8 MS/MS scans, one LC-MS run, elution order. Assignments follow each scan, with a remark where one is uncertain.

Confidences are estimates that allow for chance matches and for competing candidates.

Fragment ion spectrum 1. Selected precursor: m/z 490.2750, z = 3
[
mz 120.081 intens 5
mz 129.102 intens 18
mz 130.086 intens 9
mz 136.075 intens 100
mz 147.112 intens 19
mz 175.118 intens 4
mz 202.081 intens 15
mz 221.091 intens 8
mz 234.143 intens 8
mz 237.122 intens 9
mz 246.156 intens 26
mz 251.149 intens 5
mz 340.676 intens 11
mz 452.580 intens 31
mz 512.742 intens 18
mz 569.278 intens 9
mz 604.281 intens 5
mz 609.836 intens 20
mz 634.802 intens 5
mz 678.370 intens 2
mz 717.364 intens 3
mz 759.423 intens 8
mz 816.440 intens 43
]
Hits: no reliable match

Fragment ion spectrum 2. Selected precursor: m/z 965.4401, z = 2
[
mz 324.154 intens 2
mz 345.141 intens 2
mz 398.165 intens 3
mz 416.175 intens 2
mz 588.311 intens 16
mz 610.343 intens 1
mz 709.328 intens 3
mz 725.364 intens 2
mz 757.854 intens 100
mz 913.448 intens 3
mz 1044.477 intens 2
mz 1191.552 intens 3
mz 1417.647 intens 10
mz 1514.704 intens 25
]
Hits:
* ASEGAPPEFMSTHPASASR - fairly confident, 90%
Intensity explained: 99%; Organism: Pseudomonas putida; Residues whose order the peaks leave open: A1-G4, P7-E8, S11-T12, P14-R19
Interpreted peaks:
ion	m/z
PPE internal	324.154
b4	345.141
b5-H2O	398.165
b5	416.175
y6	588.311
y13^2	709.328
y7	725.364
y14^2	757.854
y9	913.448
y10	1044.477
y11	1191.552
y13	1417.647
y14	1514.704

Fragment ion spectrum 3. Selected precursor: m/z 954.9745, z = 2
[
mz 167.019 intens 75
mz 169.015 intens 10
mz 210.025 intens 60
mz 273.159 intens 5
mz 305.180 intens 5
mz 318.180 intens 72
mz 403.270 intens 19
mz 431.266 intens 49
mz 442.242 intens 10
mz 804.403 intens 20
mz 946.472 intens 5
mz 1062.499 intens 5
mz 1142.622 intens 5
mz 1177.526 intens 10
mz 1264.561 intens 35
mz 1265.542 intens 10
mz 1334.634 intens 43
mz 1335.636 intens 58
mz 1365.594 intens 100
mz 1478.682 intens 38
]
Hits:
* VAFLITSDEEGPAHHGTK - confident, 99%
Intensity explained: 58%; Organism: Pseudomonas putida; Residues whose order the peaks leave open: V1-F3, G11-H14, G16-K18
Interpreted peaks:
ion	m/z
y3	305.180
b3	318.180
a4	403.270
b4	431.266
y4	442.242
y8	804.403
p-NH3^2	946.472
y10	1062.499
y11	1177.526
y12	1264.561
y13	1365.594
y14	1478.682

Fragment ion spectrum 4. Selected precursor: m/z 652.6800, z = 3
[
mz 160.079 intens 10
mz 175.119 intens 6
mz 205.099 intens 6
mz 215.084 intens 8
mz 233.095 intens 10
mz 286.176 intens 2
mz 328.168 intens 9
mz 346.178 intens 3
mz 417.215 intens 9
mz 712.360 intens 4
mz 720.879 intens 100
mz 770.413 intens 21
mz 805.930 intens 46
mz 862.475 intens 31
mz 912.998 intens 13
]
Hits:
* MTIAVPAERVENEVNKR - fairly confident, 90%
Intensity explained: 95%; Organism: Pseudomonas putida; Residues whose order the peaks leave open: P6-K16
Interpreted peaks:
ion	m/z
y1	175.119
a2	205.099
b2-H2O	215.084
b2	233.095
TIA internal	286.176
b3-H2O	328.168
b3	346.178
b4	417.215
y12^2	720.879
y13^2	770.413
y14^2	805.930
y15^2	862.475
y16^2	912.998

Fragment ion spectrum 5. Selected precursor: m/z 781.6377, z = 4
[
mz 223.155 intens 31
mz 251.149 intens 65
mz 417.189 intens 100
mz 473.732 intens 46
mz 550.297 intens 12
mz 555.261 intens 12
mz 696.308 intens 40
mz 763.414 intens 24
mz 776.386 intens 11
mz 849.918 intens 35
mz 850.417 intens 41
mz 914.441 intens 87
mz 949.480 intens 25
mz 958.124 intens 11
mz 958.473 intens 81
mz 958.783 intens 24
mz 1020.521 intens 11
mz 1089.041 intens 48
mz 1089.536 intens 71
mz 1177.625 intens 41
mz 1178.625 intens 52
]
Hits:
* HLDGIC[Carbamidomethyl]HIYVSQHADLDKAWNVAFNAK picked at isotope +1 - fairly confident, 90%
Intensity explained: 62%; Residues whose order the peaks leave open: H1-L2, D3-C6, V10-Q12, H13-K18, N21-V22, A23-K27
Interpreted peaks:
ion	m/z
a2	223.155
b2	251.149
b7^2	417.189
b8^2	473.732
y5	550.297
b9^2	555.261
b6	696.308
y7	763.414
y15^2	850.417
y8	949.480
y25^3	958.124
y9	1020.521
y19^2	1089.041
y19^2 13C	1089.536

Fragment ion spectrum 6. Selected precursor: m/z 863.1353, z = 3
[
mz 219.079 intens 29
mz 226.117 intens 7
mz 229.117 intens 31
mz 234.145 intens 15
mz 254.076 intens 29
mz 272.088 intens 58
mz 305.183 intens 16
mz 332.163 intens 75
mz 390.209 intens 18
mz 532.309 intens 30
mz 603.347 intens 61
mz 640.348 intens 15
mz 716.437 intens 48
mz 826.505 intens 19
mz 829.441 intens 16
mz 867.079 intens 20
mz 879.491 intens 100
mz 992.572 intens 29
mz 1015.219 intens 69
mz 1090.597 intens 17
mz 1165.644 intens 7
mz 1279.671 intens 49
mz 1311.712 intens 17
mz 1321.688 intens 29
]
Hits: none found

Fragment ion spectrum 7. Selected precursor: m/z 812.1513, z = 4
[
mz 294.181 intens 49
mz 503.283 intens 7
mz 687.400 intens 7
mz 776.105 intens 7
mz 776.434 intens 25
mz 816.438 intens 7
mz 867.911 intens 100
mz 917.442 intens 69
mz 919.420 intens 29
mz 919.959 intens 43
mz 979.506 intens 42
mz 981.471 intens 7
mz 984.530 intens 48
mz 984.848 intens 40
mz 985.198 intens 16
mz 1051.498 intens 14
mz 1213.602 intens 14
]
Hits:
* QRFEADARQEAFGDLVQASFYEAIVEQK - fairly confident, 90%
Intensity explained: 51%; Organism: Pseudomonas putida; Residues whose order the peaks leave open: Q1-L15, S19-F20, A23-I24, V25-K28
Interpreted peaks:
ion	m/z
y4	503.283
y6	687.400
y7	816.438
b15^2	867.911
b16^2	917.442
y8	979.506
b17^2	981.471
b19-H2O^2	1051.498
y10	1213.602

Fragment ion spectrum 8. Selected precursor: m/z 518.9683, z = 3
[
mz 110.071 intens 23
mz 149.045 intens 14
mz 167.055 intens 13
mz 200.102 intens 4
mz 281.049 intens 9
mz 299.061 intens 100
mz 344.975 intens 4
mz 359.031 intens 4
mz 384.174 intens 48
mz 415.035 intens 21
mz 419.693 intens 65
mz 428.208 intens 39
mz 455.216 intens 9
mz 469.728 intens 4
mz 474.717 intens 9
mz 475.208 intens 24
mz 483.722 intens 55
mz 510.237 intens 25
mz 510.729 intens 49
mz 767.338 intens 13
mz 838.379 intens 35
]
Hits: no reliable match

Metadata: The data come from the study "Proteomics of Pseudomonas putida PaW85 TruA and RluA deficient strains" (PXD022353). Sample species: Pseudomonas putida KT2440. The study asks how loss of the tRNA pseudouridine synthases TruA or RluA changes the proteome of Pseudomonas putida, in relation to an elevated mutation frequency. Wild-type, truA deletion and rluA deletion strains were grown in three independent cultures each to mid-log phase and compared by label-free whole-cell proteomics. Sample conditions: strain: PaW85 (KT2440 isogenic); material: whole cells; genotype: rluA deletion; medium: M9 glucose + casamino acids; time: mid-log phase. The protease used was trypsin. The spectra were recorded on LTQ Orbitrap XL.